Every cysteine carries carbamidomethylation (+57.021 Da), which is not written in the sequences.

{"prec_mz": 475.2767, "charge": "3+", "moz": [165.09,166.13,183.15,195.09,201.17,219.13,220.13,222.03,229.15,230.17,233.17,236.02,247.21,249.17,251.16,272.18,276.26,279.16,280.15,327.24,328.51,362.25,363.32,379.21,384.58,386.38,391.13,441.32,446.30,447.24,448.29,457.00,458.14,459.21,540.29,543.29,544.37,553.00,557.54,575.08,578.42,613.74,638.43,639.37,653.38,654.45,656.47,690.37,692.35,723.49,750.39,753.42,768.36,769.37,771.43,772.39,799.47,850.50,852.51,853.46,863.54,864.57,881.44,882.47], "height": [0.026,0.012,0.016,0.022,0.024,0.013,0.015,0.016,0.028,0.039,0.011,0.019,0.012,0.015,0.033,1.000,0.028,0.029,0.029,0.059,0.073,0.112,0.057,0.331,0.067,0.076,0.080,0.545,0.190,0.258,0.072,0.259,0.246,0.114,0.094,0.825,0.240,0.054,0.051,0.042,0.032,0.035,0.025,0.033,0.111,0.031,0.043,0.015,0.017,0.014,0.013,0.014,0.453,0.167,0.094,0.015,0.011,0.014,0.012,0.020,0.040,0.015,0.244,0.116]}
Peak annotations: 276.26 -> y2, 446.30 -> y4, 543.29 -> y5, 272.18 -> y5²⁺, 656.47 -> y6, 771.43 -> y7, 386.38 -> y7²⁺, 540.29 -> b5, 653.38 -> b6, 327.24 -> b6²⁺, 768.36 -> b7, 881.44 -> b8, 441.32 -> b8²⁺, 638.43 -> y6-H2O, 639.37 -> y6-NH3, 863.54 -> b8-H2O, 544.37 -> y5 iso1, 654.45 -> b6 iso1, 769.37 -> b7 iso1, 772.39 -> y7 iso1, 864.57 -> b8-H2O iso1, 882.47 -> b8 iso1
Peptide matches:
#1 PDLTLIDLPGITR (possible)
#2 PDLTIIDLPGITR (possible)
These differ only by I and L, which have the same mass.

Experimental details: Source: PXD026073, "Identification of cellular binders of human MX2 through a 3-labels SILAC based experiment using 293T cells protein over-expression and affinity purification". Sample origin: Homo sapiens. The sample: strain: 293T; material: cell lysate; extract: streptavidin affinity purification. enzyme=trypsin. Instrument: LTQ Orbitrap Velos. MS2 resolution: low (0.5 m/z tolerance).